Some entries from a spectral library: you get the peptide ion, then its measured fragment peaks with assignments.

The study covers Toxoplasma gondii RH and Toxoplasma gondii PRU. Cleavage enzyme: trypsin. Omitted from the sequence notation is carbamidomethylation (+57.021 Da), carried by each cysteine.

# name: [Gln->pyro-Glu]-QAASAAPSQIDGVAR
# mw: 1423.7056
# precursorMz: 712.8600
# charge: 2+
[254.114,1] = b3
[313.151,1] = a4
[323.135,10] = b4-H2O
[341.146,2] = b4
[366.178,2]
[394.173,11] = b5-H2O
[402.246,9] = y4
[412.183,3] = b5
[471.755,2] = y9++
[494.163,2]
[517.274,3] = y5
[609.242,2]
[620.315,1]
[630.357,4] = y6
[637.236,5]
[659.315,1]
[676.342,25]
[741.392,1] = y7-NH3
[758.414,3] = y7
[789.425,5]
[845.448,9] = y8
[887.442,1]
[924.484,7] = y9-H2O
[926.476,3]
[942.500,100] = y9
[995.529,1] = y10-H2O
[1013.537,17] = y10
[1084.573,5] = y11
$$$$
How sure: secure, 99%

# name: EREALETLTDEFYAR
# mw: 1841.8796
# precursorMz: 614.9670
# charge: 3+
[120.081,2] = Imm-F
[136.076,3] = Imm-Y
[175.119,3] = y1
[187.145,2] = internal-TL-CO
[210.026,5]
[215.139,2] = internal-TL
[217.082,1] = internal-TD
[229.130,1] = y2-NH3
[245.078,1] = internal-DE
[246.156,2] = y2
[278.114,1]
[346.126,2] = internal-TDE
[357.068,2]
[359.067,1]
[392.179,5]
[406.199,1] = b7-H2O++
[409.220,8] = y3
[415.200,2]
[448.745,3]
[458.234,2] = a4
[468.220,2] = b4-H2O
[486.231,9] = b4
[493.195,1] = internal-TDEF
[508.290,5]
[539.265,1] = y4-NH3
[556.289,30] = y4
[571.324,6] = a5
[581.305,5] = b5-H2O
[597.313,4]
[599.316,25] = b5
[621.374,10]
[629.364,1]
[667.318,11] = y5-H2O
[682.351,3]
[685.330,50] = y5
[700.362,11] = a6
[710.344,4] = b6-H2O
[728.357,50] = b6
[734.458,11]
[757.388,2]
[767.381,1]
[785.382,17]
[794.375,2]
[800.361,64] = y6
[811.396,58] = b7-H2O
[829.406,60] = b7
[857.376,3]
[862.511,4]
[870.469,2]
[883.399,6] = y7-H2O
[896.474,4]
[901.405,100] = y7
[911.381,7]
[914.489,21] = a8
[942.491,14] = b8
[949.545,22]
[996.473,5] = y8-H2O
[1014.487,13] = y8
$$$$
How sure: secure, 99%

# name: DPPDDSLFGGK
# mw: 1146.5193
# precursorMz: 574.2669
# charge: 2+
[120.081,3] = Imm-F
[129.103,4] = y1-H2O
[130.087,1] = y1-NH3
[136.076,3]
[147.113,2] = y1
[167.082,1]
[173.129,1] = internal-SL-CO
[175.120,3]
[178.054,1]
[185.093,12] = a2
[187.144,2]
[197.129,3]
[201.124,1] = internal-SL
[204.136,1] = y2
[210.026,17]
[213.087,4] = b2
[214.156,3]
[215.140,2]
[226.120,1]
[228.135,1]
[261.156,4] = y3
[270.182,3]
[283.144,1]
[298.141,2]
[328.114,5] = internal-PDD
[359.204,8]
[376.155,1]
[397.139,1]
[399.235,1]
[408.226,17] = y4
[415.149,1] = internal-PDDS
[416.259,1]
[425.164,1] = b4
[445.241,2]
[468.229,4] = y9++
[474.235,2]
[486.290,1]
[500.237,5]
[510.220,4]
[516.750,10] = y10++
[521.309,3] = y5
[524.287,2]
[528.231,4] = internal-PDDSL
[531.293,2]
[542.296,11]
[585.336,4]
[599.317,9]
[608.342,13] = y6
[615.361,2]
[647.314,2]
[649.333,9]
[660.365,3]
[675.313,2]
[678.392,5]
[684.398,3]
[723.367,11] = y7
[731.399,3]
[762.374,15]
[807.423,5]
[838.382,23]
[878.472,5]
[904.490,44]
[935.447,100] = y9
[992.510,5]
$$$$
How sure: secure, 99%

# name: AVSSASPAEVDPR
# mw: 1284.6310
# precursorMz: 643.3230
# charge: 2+
[143.118,8] = a2
[171.114,6] = b2
[175.119,3] = y1
[228.098,5] = internal-SSA-H2O
[240.134,1] = b3-H2O
[246.108,2] = internal-SSA
[255.145,3] = y2-NH3
[258.145,3] = b3
[272.172,99] = y2
[299.136,4]
[309.156,3]
[315.130,2]
[317.147,2]
[327.167,4] = b4-H2O
[333.142,2] = internal-SSAS
[368.157,4]
[380.195,1]
[386.167,3]
[388.220,1]
[392.205,1] = y7++
[398.204,3] = b5-H2O
[404.179,1]
[467.225,2]
[486.266,3] = y4
[512.236,18] = internal-PAEVD
[599.266,5]
[615.308,4] = y5
[686.347,5] = y6
[783.401,100] = y7
[870.433,75] = y8
[941.470,25] = y9
[1028.501,24] = y10
[1115.535,66] = y11
$$$$
How sure: secure, 99%